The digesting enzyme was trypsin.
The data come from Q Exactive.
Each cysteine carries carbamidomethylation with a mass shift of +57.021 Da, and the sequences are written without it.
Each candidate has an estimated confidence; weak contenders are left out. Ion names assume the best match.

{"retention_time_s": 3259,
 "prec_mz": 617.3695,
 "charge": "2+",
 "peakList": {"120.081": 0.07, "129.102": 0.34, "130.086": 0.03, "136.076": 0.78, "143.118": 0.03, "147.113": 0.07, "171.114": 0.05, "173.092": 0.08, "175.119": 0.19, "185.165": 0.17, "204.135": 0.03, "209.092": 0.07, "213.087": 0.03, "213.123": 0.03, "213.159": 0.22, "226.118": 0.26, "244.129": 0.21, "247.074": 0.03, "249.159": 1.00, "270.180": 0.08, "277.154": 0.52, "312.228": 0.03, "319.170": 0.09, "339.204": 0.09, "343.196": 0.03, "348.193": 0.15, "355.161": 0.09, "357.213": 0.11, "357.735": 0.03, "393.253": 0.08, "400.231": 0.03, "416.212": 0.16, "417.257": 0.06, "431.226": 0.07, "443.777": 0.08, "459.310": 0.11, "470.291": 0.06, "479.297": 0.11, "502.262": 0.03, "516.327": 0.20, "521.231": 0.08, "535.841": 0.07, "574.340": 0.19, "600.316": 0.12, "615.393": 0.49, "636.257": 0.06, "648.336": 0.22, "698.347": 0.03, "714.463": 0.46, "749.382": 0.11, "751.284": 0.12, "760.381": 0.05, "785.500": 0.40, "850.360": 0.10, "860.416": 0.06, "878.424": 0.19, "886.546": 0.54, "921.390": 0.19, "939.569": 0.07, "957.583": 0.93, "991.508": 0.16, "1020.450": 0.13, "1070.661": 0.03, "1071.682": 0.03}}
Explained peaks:
m/z 175.119: y1+ +R
m/z 417.257: y3+ +NK
m/z 516.327: y4+ +V
m/z 615.393: y5+ +V
m/z 714.463: y6+ +V
m/z 357.735: y6++
m/z 785.500: y7+ +A
m/z 393.253: y7++
m/z 886.546: y8+ +T
m/z 443.777: y8++
m/z 957.583: y9+ +A
m/z 479.297: y9++
m/z 1070.661: y10+ +L
m/z 535.841: y10++
m/z 277.154: b2+ +YL
m/z 348.193: b3+ +A
m/z 400.231: y3-NH3+
m/z 939.569: y9-H2O+
m/z 470.291: y9-H2O++
m/z 431.226: b4-H2O+
m/z 502.262: b5-H2O+
m/z 249.159: a2+
m/z 143.118: int(AV-CO)
m/z 171.114: int(AV)
m/z 173.092: int(AT)
m/z 226.118: int(ATA-H2O)
m/z 244.129: int(ATA)
m/z 270.180: int(AVV)
m/z 343.196: int(ATAV)
m/z 357.213: int(LATA)
m/z 136.076: imm. Y
Peptide matches: {"YLATAVVVNKR": "99%"}
Modifications: none; Elemental formula: C56H96N16O15; Mass error: +0.3 ppm; Matched intensity: 67%; Precursor neutral mass: 1232.724 Da; Residues whose order the peaks leave open: N9-K10